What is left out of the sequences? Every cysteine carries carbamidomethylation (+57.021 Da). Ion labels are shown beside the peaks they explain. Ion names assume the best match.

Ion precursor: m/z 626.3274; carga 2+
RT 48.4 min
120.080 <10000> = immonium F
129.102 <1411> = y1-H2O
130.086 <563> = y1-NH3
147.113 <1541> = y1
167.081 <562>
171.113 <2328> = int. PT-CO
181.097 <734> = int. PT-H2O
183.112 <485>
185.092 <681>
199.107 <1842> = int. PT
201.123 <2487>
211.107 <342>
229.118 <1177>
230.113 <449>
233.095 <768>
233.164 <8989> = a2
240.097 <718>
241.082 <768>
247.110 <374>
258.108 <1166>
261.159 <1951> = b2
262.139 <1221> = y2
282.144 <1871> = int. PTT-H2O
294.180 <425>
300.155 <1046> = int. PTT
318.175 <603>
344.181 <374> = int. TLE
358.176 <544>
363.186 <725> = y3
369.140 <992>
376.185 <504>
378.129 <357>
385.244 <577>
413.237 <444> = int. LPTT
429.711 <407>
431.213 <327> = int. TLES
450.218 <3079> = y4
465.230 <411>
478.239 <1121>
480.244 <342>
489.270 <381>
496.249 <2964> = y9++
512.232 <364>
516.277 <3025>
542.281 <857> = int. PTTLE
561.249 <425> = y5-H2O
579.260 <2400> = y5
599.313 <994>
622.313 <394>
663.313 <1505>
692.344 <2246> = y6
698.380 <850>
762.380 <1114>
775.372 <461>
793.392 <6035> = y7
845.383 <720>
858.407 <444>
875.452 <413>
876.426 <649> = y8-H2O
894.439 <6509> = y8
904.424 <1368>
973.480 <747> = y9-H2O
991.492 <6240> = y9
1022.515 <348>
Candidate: FLPTTLESTDK - 99%
Theoretical neutral mass: 1250.6394 Da
Bond coverage: 9 of 10
Source protein: Zinc finger MYM-type protein 3 (ZMYM3, Q14202)
Residues: 901-911
Measured neutral mass: 1250.640 Da
Residues whose order the peaks leave open: F1-L2
Looks chimeric with: EVFLVM(ox)PTGGGK, charge 2, m/z 625.83; its peaks: 229.118 -> b2, 318.175 -> y4, 376.185 -> b3, 489.270 -> b4, 516.277 -> y6, 663.313 -> y7, 762.380 -> y8

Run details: The sample originates from Homo sapiens. Conditions of this sample: clinical group: histologically normal; time: adult; material: B cells; extract: basic reversed-phase peptide fractionation; method: basic reversed-phase fractionation, LTQ Orbitrap Elite; fraction: 18. The method of fragmentation was HCD.